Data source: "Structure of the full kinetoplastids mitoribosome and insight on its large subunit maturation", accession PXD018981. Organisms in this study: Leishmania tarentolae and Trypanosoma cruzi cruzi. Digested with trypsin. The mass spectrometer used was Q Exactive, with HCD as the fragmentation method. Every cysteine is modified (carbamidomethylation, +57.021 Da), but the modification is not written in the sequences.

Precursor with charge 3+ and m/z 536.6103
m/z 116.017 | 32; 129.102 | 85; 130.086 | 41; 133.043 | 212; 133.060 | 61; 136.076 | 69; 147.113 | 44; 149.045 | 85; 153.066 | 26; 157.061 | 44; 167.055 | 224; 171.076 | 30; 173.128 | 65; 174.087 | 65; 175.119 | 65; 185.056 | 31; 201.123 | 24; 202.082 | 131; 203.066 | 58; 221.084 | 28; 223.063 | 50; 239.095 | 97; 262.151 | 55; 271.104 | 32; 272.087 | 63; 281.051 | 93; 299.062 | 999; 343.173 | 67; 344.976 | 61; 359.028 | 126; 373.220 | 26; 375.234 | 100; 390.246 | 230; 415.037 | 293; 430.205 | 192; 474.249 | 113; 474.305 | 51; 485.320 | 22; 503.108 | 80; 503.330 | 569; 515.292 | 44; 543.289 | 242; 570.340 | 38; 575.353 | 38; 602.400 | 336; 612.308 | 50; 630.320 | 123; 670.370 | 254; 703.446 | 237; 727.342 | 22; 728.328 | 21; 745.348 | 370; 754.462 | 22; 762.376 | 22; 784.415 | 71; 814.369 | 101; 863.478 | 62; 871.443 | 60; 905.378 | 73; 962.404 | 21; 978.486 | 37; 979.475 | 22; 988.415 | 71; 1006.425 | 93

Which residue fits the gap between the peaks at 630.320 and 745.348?
gap=115.028; residue=aspartate (D); residue mass=115.027

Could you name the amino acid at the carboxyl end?
Lysine (K)

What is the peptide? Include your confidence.
RADSLSDCTVISRK
Chance of being right: 0.99

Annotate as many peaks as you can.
{"147.113": "y1", "390.246": "y3", "503.330": "y4", "602.400": "y5", "703.446": "y6", "863.478": "y7", "343.173": "b3", "430.205": "b4", "543.289": "b5", "630.320": "b6", "745.348": "b7", "905.378": "b8", "1006.425": "b9", "129.102": "y1-H2O", "130.086": "y1-NH3", "373.220": "y3-NH3", "485.320": "y4-H2O", "612.308": "b6-H2O", "727.342": "b7-H2O", "988.415": "b9-H2O", "515.292": "a5", "173.128": "internal-SL-CO", "185.056": "internal-DS-H2O", "201.123": "internal-SL", "203.066": "internal-DS", "133.043": "immonium C(cam)"}
Likely interfering peptide: NSSNPVPAMR, charge 2, m/z 536.76; its peaks: y1 175.119, b2 202.082, y4 474.249, y6 670.370, y7 784.415, y8 871.443